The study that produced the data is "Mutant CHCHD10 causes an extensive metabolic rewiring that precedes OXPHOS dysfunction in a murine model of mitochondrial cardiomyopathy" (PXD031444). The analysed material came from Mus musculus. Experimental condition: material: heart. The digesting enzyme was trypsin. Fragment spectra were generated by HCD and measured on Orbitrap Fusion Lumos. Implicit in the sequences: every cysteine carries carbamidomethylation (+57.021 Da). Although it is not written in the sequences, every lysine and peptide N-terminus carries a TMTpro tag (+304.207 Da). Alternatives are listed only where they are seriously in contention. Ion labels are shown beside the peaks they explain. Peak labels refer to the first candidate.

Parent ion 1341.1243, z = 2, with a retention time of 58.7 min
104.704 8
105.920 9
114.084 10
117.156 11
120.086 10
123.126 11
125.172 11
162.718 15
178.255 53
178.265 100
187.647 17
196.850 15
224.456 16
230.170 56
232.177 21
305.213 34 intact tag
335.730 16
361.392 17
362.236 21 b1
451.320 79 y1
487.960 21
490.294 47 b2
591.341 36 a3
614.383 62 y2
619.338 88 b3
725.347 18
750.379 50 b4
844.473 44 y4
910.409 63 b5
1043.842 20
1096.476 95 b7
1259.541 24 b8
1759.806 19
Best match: GQEMCADYSENTFTEYK [0.99]
Modifications: only the fixed ones; Molecular formula: C103[13C]14H175N23[15N]4O40S2; Calculated mass: 2680.2282 Da; Error: +2.2 ppm; Precursor neutral mass: 2680.234 Da; Residues whose order the peaks leave open: A6-D7, S9-F13, T14-E15